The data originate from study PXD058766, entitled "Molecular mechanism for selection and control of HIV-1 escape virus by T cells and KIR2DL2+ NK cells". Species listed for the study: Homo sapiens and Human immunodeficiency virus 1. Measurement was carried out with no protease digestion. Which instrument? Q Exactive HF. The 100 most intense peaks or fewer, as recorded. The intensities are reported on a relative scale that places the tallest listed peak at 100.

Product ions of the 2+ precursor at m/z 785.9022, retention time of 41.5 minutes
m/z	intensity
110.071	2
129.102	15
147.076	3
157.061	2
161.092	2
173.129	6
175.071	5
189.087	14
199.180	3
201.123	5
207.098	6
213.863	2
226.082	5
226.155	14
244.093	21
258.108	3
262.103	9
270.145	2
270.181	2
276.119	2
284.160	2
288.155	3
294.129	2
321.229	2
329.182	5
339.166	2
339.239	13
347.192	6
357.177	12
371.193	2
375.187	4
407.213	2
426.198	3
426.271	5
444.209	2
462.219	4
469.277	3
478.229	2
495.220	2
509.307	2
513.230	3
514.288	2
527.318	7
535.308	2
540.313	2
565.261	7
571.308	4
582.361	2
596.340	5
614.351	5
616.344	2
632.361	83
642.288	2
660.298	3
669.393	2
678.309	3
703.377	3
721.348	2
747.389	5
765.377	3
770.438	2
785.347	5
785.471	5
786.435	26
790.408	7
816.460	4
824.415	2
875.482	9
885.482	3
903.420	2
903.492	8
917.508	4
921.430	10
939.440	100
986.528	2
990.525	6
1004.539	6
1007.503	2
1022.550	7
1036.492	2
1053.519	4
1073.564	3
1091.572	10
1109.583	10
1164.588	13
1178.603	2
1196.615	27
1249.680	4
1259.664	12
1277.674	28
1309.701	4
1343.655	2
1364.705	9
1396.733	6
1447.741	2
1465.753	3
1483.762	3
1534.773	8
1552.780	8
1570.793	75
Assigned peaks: 207.098 y2+ +TS, 294.129 y3+ +S, 407.213 y4+ +I, 535.308 y5+ +K, 632.361 y6+ +P, 747.389 y7+ +D, 875.482 y8+ +K, 1022.550 y9+ +F, 1109.583 y10+ +S, 1196.615 y11+ +S, 1309.701 y12+ +I, 1396.733 y13+ +S, 1483.762 y14+ +S, 175.071 b2+ +SS, 262.103 b3+ +S, 375.187 b4+ +I, 462.219 b5+ +S, 824.415 b8+ +SFK, 939.440 b9+ +D, 1036.492 b10+ +P, 1164.588 b11+ +K, 1277.674 b12+ +I, 1364.705 b13+ +S, 1465.753 b14+ +T, 189.087 y2-H2O+, 276.119 y3-H2O+, 614.351 y6-H2O+, 1004.539 y9-H2O+, 1091.572 y10-H2O+, 1178.603 y11-H2O+, 157.061 b2-H2O+, 244.093 b3-H2O+, 357.177 b4-H2O+, 444.209 b5-H2O+, 678.309 b7-H2O+, 921.430 b9-H2O+, 1259.664 b12-H2O+, 1447.741 b14-H2O+, 147.076 a2+, 347.192 a4+, 1249.680 a12+, 1570.793 p+, 173.129 internal SI-CO, 201.123 internal SI, 226.155 internal PK, 270.145 internal SSI-H2O, 288.155 internal SSI, 339.239 internal PKI, 426.271 internal PKIS, 469.277 internal KDPK, 478.229 internal SFKD, 527.318 internal PKIST
Match: SSSISSFKDPKISTS, confident
Modifications: none; Theoretical neutral mass: 1569.7886 Da; Precursor mass error: +0.8 ppm; Matched intensity: 75%; Bonds covered: 14 of 14; Taxon: Homo sapiens; Measured neutral mass: 1569.790 Da; Stretches of unproven order: none